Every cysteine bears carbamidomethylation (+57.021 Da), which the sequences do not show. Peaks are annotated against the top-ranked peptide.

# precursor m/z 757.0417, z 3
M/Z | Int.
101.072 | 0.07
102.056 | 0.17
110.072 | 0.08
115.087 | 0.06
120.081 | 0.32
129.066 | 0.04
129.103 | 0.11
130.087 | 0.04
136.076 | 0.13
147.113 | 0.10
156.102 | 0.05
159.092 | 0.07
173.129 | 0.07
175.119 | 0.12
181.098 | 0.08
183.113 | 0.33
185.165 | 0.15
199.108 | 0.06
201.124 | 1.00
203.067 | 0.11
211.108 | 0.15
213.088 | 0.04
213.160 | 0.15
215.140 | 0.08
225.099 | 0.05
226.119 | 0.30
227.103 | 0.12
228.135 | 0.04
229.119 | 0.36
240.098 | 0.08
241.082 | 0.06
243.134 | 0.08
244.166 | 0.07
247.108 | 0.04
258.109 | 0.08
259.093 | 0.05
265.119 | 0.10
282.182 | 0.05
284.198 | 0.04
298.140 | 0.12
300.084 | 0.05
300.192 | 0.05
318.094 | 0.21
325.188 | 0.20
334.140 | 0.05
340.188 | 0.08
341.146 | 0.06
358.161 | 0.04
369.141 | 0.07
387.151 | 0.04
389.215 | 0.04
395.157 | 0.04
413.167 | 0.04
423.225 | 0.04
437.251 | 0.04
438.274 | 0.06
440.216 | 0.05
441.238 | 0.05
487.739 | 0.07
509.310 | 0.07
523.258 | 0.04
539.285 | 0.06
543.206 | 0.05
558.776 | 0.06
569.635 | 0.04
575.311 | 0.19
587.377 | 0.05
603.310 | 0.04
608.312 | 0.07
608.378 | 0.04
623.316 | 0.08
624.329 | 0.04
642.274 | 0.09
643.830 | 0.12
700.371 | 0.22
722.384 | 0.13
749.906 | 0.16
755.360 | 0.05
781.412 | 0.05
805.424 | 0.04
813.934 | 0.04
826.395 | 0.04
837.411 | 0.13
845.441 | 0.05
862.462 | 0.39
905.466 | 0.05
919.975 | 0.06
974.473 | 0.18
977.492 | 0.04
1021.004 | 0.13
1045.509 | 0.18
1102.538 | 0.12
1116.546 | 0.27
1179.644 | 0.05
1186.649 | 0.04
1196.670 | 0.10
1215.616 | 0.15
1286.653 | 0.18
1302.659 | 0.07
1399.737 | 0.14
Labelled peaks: {"y1 +R": 175.119, "y3 +YV": 437.251, "y5 +GE": 623.316, "y6 +V": 722.384, "y7 +D": 837.411, "y8 +H": 974.473, "y8^2+": 487.739, "y9 +A": 1045.509, "y9^2+": 523.258, "y10 +A": 1116.546, "y10^2+": 558.776, "y11 +V": 1215.616, "y11^2+": 608.312, "y12 +A": 1286.653, "y12^2+": 643.830, "y13 +L": 1399.737, "y13^2+": 700.371, "y14^2+ +V": 749.906, "y15^2+ +Q": 813.934, "y16^2+ +P": 862.462, "y17^2+ +D": 919.975, "y18^2+ +D": 977.492, "y19^2+ +S": 1021.004, "b2 +EV": 229.119, "y15-17^2+": 805.424, "b2-18": 211.108, "b3-18": 298.140, "b4-18": 413.167, "a1": 102.056, "a2": 201.124, "VL-28 internal": 185.165, "SD internal": 203.067, "DP internal": 213.088, "VL internal": 213.160, "PQ internal": 226.119, "QV internal": 228.135, "VLA internal": 284.198, "SDD-18 internal": 300.084, "SDD internal": 318.094, "PQV internal": 325.188, "DPQ internal": 341.146, "PQVL internal": 438.274, "DPQV internal": 440.216, "PQVLA internal": 509.310, "PQVLAV internal": 608.378, "Q immonium": 101.072, "H immonium": 110.072, "Y immonium": 136.076}
Possible sequences:
- EVSDDPQVLAVAAHDVGEYVR (confident, 99%)
Mods: none
Elemental formula: C98H153N27O35
Mass error: +0.5 ppm
Bonds covered: 17 of 20
Source protein: V-type proton ATPase subunit H (ATP6V1H, Q9UI12)
Protein positions: 399-419

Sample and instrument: The sample is from Homo sapiens. Sample details: material: kidney tissue; method: LC-MS/MS, Q Exactive HF. Fragmentation used: HCD.